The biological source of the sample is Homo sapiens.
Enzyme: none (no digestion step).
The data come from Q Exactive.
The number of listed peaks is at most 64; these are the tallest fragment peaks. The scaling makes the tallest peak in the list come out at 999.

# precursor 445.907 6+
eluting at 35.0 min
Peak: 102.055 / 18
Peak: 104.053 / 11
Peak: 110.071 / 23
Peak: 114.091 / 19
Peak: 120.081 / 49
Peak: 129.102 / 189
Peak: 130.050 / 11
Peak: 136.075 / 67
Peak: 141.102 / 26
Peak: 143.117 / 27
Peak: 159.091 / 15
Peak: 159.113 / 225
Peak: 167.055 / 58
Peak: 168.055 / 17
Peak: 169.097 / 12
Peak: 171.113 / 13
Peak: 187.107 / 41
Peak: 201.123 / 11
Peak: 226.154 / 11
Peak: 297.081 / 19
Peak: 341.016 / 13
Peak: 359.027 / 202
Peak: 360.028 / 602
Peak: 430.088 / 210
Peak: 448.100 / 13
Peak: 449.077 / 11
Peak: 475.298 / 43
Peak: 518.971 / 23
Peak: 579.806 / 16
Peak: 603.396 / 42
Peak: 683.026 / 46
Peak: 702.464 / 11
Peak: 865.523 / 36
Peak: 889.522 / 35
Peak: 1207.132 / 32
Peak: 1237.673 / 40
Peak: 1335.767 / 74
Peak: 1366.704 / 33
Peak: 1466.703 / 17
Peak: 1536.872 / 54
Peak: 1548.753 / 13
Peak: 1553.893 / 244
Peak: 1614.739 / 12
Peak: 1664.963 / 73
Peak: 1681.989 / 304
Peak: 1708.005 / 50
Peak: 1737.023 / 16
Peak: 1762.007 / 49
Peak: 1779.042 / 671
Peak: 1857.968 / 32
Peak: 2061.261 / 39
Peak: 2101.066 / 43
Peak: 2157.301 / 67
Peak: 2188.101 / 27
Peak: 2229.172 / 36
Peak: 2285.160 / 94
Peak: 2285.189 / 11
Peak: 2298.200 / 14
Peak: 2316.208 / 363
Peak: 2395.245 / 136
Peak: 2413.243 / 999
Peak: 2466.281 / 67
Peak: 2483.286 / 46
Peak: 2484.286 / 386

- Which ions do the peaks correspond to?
  immonium E = 102.055; y1-H2O = 129.102; immonium Y = 136.075; VA-CO internal = 143.117; immonium W = 159.091; a2 = 159.113; b2-H2O = 169.097; VA internal = 171.113; b2 = 187.107; y4 = 475.298; b11-H2O^2+ = 579.806; y5 = 603.396; y6 = 702.464; y7 = 865.523; y20^2+ = 1207.132; y10 = 1237.673; y11 = 1366.704; y17 = 2101.066; y18 = 2229.172; y19-H2O = 2298.200; y19 = 2316.208; y20-H2O = 2395.245; y20 = 2413.243; y21-H2O = 2466.281; y21 = 2484.286

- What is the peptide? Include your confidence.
  SVAPSKAREYSKEGWEYVKARTK 0.99

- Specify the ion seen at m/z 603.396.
  Ion y5 is the peak at m/z 603.396: the last 5 residues (KARTK), charge 1+.

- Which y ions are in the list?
  y4, y5, y6, y7, y10, y11, y17, y18, y19, y20 and y21.

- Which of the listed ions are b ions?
  b2.